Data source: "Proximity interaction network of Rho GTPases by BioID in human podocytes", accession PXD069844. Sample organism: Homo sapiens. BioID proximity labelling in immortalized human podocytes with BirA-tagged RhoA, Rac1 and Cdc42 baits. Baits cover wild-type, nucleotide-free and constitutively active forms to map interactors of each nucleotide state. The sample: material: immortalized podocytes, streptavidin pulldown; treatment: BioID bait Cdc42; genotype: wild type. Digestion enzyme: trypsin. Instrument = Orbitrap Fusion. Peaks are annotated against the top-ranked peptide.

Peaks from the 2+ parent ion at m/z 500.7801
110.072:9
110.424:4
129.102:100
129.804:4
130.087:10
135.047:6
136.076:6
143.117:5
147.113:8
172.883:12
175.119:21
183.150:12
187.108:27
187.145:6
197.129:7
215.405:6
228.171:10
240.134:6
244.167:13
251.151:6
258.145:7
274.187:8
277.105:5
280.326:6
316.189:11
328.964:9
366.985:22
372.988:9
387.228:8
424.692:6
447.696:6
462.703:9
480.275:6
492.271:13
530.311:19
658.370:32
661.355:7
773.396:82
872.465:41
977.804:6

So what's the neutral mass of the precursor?
Subtract 1.00728 from the m/z and multiply the result by 2: 999.546 Da.

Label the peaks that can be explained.
175.12 [y1 +R], 530.31 [y6], 658.37 [y7 +Q], 773.40 [y8 +D], 872.47 [y9 +V], 228.17 [b2 +KV], 492.27 [parent-NH3++]

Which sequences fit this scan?
* KVDQGGLGAR [high, 99%]

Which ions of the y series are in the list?
y1, y6, y7, y8 and y9.